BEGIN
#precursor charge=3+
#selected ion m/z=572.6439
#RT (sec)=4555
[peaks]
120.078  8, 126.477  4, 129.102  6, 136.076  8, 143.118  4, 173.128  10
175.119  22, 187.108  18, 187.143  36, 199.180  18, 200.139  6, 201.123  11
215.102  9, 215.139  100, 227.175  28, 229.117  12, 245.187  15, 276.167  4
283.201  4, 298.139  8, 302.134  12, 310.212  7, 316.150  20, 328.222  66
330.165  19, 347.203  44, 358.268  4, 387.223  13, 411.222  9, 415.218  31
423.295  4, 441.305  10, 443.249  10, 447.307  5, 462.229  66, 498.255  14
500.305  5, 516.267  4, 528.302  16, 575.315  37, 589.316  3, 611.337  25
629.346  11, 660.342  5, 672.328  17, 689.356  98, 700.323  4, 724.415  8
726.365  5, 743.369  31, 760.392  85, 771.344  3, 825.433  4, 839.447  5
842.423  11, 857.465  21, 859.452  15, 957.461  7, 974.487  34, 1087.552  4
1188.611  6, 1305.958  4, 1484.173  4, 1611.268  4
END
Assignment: LSDVLTIDVANLDATR [confident, 99%]
PTMs: none
Calculated mass: 1714.9101 Da
Precursor mass error: -0.2 ppm
Explained intensity: 80%
Bond coverage: 14 of 15
Organism: Sordaria macrospora
Peak assignments: 175.119 (y1 +R); 276.167 (y2 +T); 347.203 (y3 +A); 462.229 (y4 +D); 575.315 (y5 +L); 689.356 (y6 +N); 760.392 (y7 +A); 974.487 (y9 +DV); 1188.611 (y11 +TI); 201.123 (b2 +LS); 316.150 (b3 +D); 415.218 (b4 +V); 528.302 (b5 +L); 629.346 (b6 +T); 857.465 (b8 +ID); 672.328 (y6-NH3); 743.369 (y7-NH3); 957.461 (y9-NH3); 298.139 (b3-H2O); 611.337 (b6-H2O); 839.447 (b8-H2O); 173.128 (a2); 387.223 (a4); 500.305 (a5); 187.108 (int(DV-CO)); 187.143 (int(LT-CO)); 215.102 (int(DV)); 215.139 (int(LT)); 229.117 (int(ID)); 302.134 (int(SDV)); 310.212 (int(LTI-H2O)); 328.222 (int(LTI)); 330.165 (int(TID)); 443.249 (int(LTID))

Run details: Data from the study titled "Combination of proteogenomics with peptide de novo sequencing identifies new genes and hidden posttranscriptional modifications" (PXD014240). Sample species: Sordaria macrospora. Experimental condition: strain: R19027 (wild type); genotype: wild type; genome: PRJNA391581; material: mycelium; time: 7 days; medium: BMM liquid medium; method: trypsin digestion, pH 8. Digestion was done with trypsin.